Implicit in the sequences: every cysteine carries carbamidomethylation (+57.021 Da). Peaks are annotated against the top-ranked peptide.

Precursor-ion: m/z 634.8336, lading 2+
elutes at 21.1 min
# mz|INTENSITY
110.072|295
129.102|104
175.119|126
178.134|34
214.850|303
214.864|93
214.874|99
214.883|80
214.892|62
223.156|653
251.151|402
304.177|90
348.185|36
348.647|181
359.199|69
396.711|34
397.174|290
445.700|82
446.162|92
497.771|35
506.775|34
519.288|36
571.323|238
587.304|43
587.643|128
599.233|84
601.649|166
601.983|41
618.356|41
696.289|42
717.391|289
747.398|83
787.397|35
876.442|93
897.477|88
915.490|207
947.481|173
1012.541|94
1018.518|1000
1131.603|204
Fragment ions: y1 +R (175.119), y4 +SKE (519.288), y5 +V (618.356), y6 +E (747.398), y7 +E (876.442), y8 +A (947.481), y9 +A (1018.518), y10 +I (1131.603), b2 +HI (251.151), b3-H2O (304.177), a2 (223.156), immonium H (110.072)
Hits:
- HIAAEEVSKER, 99%
Modified residues: none | Molecular formula: C53H89N17O19 | Calculated mass: 1267.6521 Da | Error: +0.5 ppm | Cleavages seen: 8 of 10 | Protein: Germinal-center associated nuclear protein (MCM3AP, O60318) | Protein positions: 1132-1142 | Protein's organism: Homo sapiens | Measured neutral mass: 1267.653 Da

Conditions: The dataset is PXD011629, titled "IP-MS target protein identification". The protein sample was treated with trypsin for digestion. The experiment used HCD for fragmentation.